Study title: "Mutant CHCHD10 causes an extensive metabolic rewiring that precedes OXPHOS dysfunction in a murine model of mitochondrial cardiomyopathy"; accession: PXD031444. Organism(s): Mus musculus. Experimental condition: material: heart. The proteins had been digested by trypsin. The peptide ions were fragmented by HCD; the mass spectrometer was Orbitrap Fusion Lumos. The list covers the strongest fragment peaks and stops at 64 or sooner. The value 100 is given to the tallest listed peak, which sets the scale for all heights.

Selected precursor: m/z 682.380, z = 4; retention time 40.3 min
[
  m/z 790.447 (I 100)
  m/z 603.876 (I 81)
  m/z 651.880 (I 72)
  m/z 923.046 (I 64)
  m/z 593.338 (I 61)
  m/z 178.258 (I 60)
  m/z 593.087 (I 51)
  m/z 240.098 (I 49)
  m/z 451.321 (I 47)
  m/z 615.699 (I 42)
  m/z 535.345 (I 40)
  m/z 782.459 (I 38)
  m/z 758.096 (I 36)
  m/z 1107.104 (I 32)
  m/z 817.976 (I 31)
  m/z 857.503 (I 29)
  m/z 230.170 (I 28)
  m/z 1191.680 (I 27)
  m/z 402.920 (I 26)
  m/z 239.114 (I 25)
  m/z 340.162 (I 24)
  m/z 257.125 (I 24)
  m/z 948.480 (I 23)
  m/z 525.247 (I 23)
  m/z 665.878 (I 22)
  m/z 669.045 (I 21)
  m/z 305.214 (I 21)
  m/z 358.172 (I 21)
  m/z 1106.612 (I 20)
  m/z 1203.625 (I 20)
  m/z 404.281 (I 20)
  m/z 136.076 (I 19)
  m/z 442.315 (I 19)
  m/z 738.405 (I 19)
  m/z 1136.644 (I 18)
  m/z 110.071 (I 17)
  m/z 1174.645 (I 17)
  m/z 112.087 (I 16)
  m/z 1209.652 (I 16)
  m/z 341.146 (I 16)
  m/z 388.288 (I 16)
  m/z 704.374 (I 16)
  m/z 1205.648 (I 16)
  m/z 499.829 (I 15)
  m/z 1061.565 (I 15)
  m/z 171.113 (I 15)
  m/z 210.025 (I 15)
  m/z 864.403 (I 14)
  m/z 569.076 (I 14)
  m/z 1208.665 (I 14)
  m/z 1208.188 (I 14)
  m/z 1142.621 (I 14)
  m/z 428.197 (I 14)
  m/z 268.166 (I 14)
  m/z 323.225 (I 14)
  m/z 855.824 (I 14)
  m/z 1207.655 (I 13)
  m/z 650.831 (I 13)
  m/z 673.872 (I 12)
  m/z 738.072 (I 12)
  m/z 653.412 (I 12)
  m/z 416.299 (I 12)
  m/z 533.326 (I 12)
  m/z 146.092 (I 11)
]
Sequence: QQTPPGLC(+57.02)PLAGNSVHADK(+304.21)K(+304.21)
How sure: 99%
Modified residues: carbamidomethylation on C8, a TMTpro tag on K19 and a TMTpro tag on K20
Intensity explained: 60%
Backbone bonds with an ion: 13 of 19
Protein: Oligoribonuclease, mitochondrial (Rexo2, Q9D8S4)
Location: 130-149
Measured neutral mass: 2725.491 Da
Identified fragments: y17+++ at 790.447, y5++ at 603.876, y12++ at 923.046, y17++++ M+1 at 593.338, y17++++ at 593.087, b2-NH3+ at 240.098, y1+ at 451.321, y12+++ at 615.699, y4++ at 535.345, y9++ at 782.459, y16+++ at 758.096, y10++ at 817.976, y5+++ at 402.920, b2-H2O+ at 239.114, b3-H2O+ at 340.162, b2+ at 257.125, int(PPGLC(+57.02)) at 525.247, y13+++ at 669.045, intact tag at 305.214, b3+ at 358.172, y2++ at 442.315, y16++ at 1136.644, imm(H) at 110.071, b3-NH3+ at 341.146, b7-H2O+ at 704.374, y3++ at 499.829, int(GL) at 171.113, b8-H2O+ at 864.403, int(PGLC(+57.02)) at 428.197, int(PGL) at 268.166, y6++ at 653.412